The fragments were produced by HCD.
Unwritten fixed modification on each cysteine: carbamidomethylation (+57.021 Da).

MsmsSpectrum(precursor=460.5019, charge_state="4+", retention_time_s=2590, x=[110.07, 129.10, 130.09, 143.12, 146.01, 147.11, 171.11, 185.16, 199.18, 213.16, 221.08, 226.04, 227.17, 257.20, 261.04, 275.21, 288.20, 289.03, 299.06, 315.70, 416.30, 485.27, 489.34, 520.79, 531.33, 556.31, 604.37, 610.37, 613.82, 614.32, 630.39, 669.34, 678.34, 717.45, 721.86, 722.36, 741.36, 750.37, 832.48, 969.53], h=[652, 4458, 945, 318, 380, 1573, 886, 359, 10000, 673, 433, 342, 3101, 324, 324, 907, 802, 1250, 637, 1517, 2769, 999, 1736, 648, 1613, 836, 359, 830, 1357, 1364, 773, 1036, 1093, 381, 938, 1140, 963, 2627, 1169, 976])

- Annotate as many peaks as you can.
  147.11 y1 +K; 275.21 y2 +K; 489.34 y4 +TL; 604.37 y5 +D; 717.45 y6 +L; 832.48 y7 +D; 969.53 y8 +H; 485.27 y8²⁺; 520.79 y9²⁺ +A; 556.31 y10²⁺ +A; 613.82 y11²⁺ +D; 678.34 y12²⁺ +Q[Deamidated]; 721.86 y13²⁺ +S; 750.37 y14²⁺ +G; 227.17 b2 +LL; 129.10 y1-H2O; 130.09 y1-NH3; 257.20 y2-H2O; 669.34 y12-H2O²⁺; 741.36 y14-H2O²⁺; 199.18 a2; 143.12 int LG-CO; 171.11 int LG; 110.07 immonium H; 614.32 y11²⁺ iso1; 722.36 y13²⁺ iso1

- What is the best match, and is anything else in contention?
  1. LLLGSQ[Deamidated]DAAHDLDTLKK (high)

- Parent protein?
  Dual specificity protein phosphatase 19 (DUSP19, Q8WTR2), residues 73 to 89.

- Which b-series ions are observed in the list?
  b2.

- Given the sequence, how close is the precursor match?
  With a calculated m/z of 460.5019, the error comes to 0.0 ppm.

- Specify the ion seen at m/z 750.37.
  That's y14²⁺ at m/z 750.37, in other words the last 14 residues (GSQDAAHDLDTLKK), charge 2+.